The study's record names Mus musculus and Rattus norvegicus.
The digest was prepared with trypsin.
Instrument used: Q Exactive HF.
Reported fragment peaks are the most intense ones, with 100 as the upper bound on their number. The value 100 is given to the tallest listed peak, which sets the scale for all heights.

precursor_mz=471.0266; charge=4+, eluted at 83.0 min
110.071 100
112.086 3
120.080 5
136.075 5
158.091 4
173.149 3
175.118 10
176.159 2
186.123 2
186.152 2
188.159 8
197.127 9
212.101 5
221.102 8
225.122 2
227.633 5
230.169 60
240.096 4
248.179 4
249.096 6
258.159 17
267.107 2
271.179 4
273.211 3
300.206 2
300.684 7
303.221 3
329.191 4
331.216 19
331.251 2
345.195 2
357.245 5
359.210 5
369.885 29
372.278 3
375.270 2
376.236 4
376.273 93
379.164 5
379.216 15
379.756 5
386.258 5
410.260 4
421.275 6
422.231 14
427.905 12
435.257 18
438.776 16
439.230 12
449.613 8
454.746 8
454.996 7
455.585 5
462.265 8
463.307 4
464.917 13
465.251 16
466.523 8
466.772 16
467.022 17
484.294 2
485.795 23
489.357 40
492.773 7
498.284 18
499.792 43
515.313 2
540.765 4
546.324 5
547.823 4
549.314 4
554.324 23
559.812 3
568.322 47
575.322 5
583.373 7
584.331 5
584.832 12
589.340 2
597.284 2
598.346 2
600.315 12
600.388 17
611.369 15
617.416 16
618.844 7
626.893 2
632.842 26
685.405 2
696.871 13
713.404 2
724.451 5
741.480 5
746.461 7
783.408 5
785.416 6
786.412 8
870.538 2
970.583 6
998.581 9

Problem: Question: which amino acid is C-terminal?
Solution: The residue is lysine (K).

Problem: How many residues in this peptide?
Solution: Residues: 11.

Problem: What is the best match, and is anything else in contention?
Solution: (+229.16)-ERILQEHEQIK(+229.16), 99%

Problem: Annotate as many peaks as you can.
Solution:
110.071 imm H
112.086 imm R-NH3
230.169 intact tag
249.096 int EH-H2O
258.159 b2++
267.107 int EH
331.216 a1+
359.210 b1+
376.273 y1+
379.216 b7+++
422.231 b8+++
464.917 b9+++
465.251 b9+++ iso1
466.523 precursor-H2O++++
466.772 precursor-NH3++++
467.022 precursor-NH3++++ iso1
489.357 y2+
498.284 b2-NH3+
499.792 b6++
515.313 b2+
559.812 b7-NH3++
568.322 b7++
600.388 y3-NH3+
611.369 b3-NH3+
617.416 y3+
618.844 y8-NH3++
632.842 b8++
696.871 b9++
724.451 b4-NH3+
741.480 b4+
746.461 y4+
970.583 a6+
998.581 b6+

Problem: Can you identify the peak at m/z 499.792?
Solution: Identity of m/z 499.792: b6++ - the first 6 residues (ERILQE), charge 2+.

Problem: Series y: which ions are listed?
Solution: y1, y2, y3 and y4.

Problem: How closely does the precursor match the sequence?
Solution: -6.0 ppm, based on a calculated m/z of 471.0294.

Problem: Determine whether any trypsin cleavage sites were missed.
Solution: The sequence shows 1: after R2.